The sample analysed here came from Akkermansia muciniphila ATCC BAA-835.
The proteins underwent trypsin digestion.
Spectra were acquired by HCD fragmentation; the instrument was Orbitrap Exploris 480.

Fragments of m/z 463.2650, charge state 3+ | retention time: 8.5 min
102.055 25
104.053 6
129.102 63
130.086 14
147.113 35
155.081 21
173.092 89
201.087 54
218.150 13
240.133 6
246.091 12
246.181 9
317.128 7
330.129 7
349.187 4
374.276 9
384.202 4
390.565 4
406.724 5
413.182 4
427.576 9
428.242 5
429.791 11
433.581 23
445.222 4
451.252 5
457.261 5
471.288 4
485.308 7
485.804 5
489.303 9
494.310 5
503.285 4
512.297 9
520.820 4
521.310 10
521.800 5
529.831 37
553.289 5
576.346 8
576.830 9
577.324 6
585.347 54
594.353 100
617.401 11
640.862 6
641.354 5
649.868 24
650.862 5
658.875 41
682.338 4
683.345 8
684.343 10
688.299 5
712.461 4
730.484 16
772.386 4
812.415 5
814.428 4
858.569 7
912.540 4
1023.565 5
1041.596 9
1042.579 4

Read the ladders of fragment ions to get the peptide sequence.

The uncharged mass of the precursor at m/z 463.2650 (3+) is 1386.773 Da.

Take water plus a proton (19.018) as the start and read the y series from the C-terminus:
y1 147.113: +128.095 = K
y2 246.181: +99.068 = V
y3 374.276: +128.095 = K
y4 489.303: +115.027 = D
y5 617.401: +128.098 = K
y6 730.484: +113.083 = L/I
y7 858.569: +128.085 = K
Difference between MH+ and the last y ion: 529.21 = a stretch of undetermined residues

Take a proton (1.007) as the start and read the b series from the N-terminus:
b2 201.087: +200.080 = a gap that could be A + E, or C + P
b3 330.129: +129.042 = E

Across the two ladders, b 330.129 to the complement of y 858.569: 200.09 = a gap that could be A + E

That gives {200.080}E{200.09}KLKDKVK; these steps do not settle the rest. Read L as L or I.

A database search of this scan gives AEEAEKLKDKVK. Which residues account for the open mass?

200.080: AE, 200.080 by calculation
200.09: AE, 200.080 by calculation
The whole peptide comes to 1386.772 Da, against 1386.773 measured.

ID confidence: very high
Peak annotations: 147.113 y1+; 246.181 y2+; 374.276 y3+; 489.303 y4+; 617.401 y5+; 730.484 y6+; 858.569 y7+; 429.791 y7++; 494.310 y8++; 529.831 y9++; 594.353 y10++; 658.875 y11++; 201.087 b2+; 330.129 b3+; 129.102 y1-H2O+; 130.086 y1-NH3+; 471.288 y4-H2O+; 485.308 y8-H2O++; 485.804 y8-NH3++; 585.347 y10-H2O++; 649.868 y11-H2O++; 173.092 a2+; 457.261 precursor-H2O+++; 102.055 Imm-E